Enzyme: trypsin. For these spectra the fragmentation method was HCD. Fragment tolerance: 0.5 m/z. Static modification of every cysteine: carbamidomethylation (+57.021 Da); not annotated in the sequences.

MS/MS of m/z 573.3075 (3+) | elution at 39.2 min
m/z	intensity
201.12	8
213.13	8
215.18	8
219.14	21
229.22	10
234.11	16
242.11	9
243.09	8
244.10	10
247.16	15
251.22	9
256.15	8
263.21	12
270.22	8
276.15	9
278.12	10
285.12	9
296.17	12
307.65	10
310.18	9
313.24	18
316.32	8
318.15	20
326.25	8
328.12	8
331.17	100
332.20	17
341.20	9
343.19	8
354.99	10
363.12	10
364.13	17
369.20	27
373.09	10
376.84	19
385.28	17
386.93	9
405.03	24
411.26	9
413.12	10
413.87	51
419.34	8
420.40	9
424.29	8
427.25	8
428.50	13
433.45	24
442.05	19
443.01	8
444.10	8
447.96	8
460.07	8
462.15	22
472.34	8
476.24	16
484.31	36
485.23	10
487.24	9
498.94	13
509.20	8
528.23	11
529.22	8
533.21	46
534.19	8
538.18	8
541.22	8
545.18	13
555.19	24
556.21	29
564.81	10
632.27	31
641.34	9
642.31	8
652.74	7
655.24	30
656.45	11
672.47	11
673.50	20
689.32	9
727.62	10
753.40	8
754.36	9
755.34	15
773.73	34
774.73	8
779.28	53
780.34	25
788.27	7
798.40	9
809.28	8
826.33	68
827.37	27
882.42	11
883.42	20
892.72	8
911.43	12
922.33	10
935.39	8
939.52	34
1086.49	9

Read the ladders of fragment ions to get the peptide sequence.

Neutral precursor mass: 1716.901 Da, from m/z 573.3075 at charge 3+.

From the C-terminus, the y series, with water plus one proton (19.018) as its origin:
y2 234.11: +215.09 = possibly K/Q + S, or N + T
y3 331.17: +97.06 = P
y4 462.15: +130.98 = M
y5 533.21: +71.06 = A
y6 632.27: +99.06 = V
y7 779.28: +147.01 = F
Last y -> MH+ (whole peptide): 938.63 = a gap of unknown composition

We read the b series from the N-terminus, starting from a proton (1.007):
b2 256.15: +255.14 = possibly R + V
b3 369.20: +113.05 = L/I
b4 484.31: +115.11 = D
b5 541.22: +56.91 = G
b6 655.24: +114.02 = N
b8 826.33: +171.09 = possibly G + N
b9 939.52: +113.19 = L/I
b10 1086.49: +146.97 = F

Reading, N- to C-terminus: <255.14>LDGN<171.09>LFVAMP<215.09> (unresolved stretches are given as masses). L stands for leucine or isoleucine, which have the same mass.

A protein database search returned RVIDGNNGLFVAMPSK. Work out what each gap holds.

Gap 255.14 -> RV (255.170)
Gap 171.09 -> NG (171.064)
Gap 215.09 -> SK (215.127)
Calculated mass 1716.898 Da; observed 1716.901 Da.

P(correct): 0.99
Fragment ions: 234.11 = y2, 256.15 = b2, 328.12 = b6++, 331.17 = y3, 341.20 = a3, 369.20 = b3, 385.28 = b7++, 413.87 = b8++, 462.15 = y4, 484.31 = b4, 485.23 = b4 M+1, 533.21 = y5, 534.19 = y5 M+1, 541.22 = b5, 632.27 = y6, 655.24 = b6, 779.28 = y7, 780.34 = y7 M+1, 809.28 = b8-NH3, 826.33 = b8, 827.37 = b8 M+1, 939.52 = b9, 1086.49 = b10